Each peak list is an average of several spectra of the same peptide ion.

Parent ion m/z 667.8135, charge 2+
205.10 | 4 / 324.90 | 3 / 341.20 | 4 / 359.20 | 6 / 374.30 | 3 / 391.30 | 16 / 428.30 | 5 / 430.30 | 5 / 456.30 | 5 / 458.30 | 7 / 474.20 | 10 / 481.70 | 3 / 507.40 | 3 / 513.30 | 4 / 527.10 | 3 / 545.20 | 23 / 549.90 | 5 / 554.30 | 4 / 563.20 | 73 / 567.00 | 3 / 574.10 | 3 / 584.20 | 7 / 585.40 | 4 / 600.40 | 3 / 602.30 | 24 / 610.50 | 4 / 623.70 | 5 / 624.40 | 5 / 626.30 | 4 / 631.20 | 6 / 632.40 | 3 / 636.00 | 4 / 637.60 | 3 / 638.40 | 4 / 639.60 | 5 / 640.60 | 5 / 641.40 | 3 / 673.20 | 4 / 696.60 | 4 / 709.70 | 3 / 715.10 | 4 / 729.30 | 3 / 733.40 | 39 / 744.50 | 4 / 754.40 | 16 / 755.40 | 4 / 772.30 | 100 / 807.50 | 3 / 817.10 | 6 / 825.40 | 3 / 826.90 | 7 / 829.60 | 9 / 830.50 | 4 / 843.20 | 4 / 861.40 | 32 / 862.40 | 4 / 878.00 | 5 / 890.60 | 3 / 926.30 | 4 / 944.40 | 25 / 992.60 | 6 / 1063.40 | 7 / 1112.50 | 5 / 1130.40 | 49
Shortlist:
  VATAMQAVGDWW [0.99]
Mods: none; Chemical formula: C61H87N15O17S; Monoisotopic mass: 1333.6125 Da; Explained intensity: 72%; Bond coverage: 8 of 11; Taxon: Schizosaccharomyces pombe; Order not fixed by the main ion series: V1-T3, A4-M5
Interpreted peaks:
- 205.10: y1 +W
- 391.30: y2 +W
- 563.20: y4 +GD
- 733.40: y6 +AV
- 861.40: y7 +Q
- 1063.40: y9 +AM
- 474.20: b5
- 602.30: b6 +Q
- 673.20: b7 +A
- 772.30: b8 +V
- 829.60: b9 +G
- 944.40: b10 +D
- 1130.40: b11 +W
- 545.20: y4-H2O
- 456.30: b5-H2O
- 584.20: b6-H2O
- 754.40: b8-H2O
- 1112.50: b11-H2O
- 830.50: b9 isotope
- 862.40: y7 isotope

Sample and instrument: The sample originates from Schizosaccharomyces pombe. For these spectra the fragmentation method was CID. Fragments were measured at unit resolution, so match them within 0.5 m/z.